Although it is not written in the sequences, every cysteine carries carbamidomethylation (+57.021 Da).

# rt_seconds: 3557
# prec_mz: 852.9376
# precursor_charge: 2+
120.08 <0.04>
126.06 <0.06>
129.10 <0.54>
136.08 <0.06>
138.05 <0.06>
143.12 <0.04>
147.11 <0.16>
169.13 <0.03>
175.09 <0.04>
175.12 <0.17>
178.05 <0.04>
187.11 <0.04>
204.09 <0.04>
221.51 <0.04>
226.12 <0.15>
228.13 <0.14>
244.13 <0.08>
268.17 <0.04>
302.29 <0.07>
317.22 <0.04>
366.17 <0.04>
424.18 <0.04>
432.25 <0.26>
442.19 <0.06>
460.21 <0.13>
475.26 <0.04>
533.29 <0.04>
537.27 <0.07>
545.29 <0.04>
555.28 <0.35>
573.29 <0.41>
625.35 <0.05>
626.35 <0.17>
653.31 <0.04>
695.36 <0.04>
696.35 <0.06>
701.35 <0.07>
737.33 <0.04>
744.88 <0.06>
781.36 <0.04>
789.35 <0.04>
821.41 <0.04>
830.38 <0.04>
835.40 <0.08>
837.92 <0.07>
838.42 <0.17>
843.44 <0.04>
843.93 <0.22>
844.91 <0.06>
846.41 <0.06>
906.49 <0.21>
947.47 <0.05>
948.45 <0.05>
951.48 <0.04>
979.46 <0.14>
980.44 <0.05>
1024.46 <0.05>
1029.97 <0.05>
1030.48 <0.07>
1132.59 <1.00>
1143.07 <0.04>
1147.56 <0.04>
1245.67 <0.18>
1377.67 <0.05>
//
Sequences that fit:
* ESDKLPEPIYTPSTK, probability 0.99
Mods: none; Calculated monoisotopic mass: 1703.8618 Da; Precursor mass error: -0.7 ppm; Explained intensity: 59%; Bond coverage: 7 of 14; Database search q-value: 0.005
Explained peaks:
- y1, 147.11
- y4, 432.25
- y5, 533.29
- y6, 696.35
- y8, 906.49
- y10, 1132.59
- y11, 1245.67
- b4, 460.21
- b5, 573.29
- y1-H2O, 129.10
- b4-H2O, 442.19
- b5-H2O, 555.28
- b6-NH3, 653.31
- b7-H2O, 781.36
- a5, 545.29
- precursor-H2O^2+, 843.93
- int(DK), 244.13
- int(PEPIYT), 701.35
- Y immonium, 136.08

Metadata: Digested with trypsin.